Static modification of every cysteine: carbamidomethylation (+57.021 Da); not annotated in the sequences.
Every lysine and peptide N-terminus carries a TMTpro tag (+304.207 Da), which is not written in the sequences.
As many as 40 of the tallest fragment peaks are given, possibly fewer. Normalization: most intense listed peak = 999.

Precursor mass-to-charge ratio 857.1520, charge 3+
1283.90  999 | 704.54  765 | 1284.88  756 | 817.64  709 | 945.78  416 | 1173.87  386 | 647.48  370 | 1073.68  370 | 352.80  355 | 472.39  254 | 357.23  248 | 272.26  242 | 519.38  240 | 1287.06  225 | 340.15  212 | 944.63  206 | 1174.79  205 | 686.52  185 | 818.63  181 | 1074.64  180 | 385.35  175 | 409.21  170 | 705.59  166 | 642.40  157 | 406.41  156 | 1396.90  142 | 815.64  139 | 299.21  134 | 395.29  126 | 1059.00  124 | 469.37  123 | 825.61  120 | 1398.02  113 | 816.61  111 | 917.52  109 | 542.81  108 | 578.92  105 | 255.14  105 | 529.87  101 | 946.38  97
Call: TLQGLQLDLPLEEETLSLPR (0.99)
Chemical formula: C108[13C]7H194N26[15N]2O37
Calculated monoisotopic mass: 2568.4335 Da
Error: +0.3 ppm
Matched intensity: 78%
Cleavages seen: 15 of 19
Measured neutral mass: 2568.434 Da
Peak identities: 1283.90 [y11], 704.54 [b4], 1284.88 [y11 iso1], 817.64 [b5], 945.78 [b6], 1173.87 [b8], 647.48 [b3], 1073.68 [y9], 352.80 [b4^2], 472.39 [y4], 272.26 [y2], 519.38 [b2], 944.63 [y8], 1174.79 [b8 iso1], 686.52 [y6], 818.63 [b5 iso1], 1074.64 [y9 iso1], 385.35 [y3], 705.59 [b4 iso1], 642.40 [y11^2], 406.41 [b1], 1396.90 [y12], 815.64 [y7], 1398.02 [y12 iso1]

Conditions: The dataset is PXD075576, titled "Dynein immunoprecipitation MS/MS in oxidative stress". This one is from Homo sapiens. The sample was digested using trypsin. MS2 spectra: HCD, acquired on Orbitrap Eclipse. The fragment scans are low resolution (about ±0.5 m/z).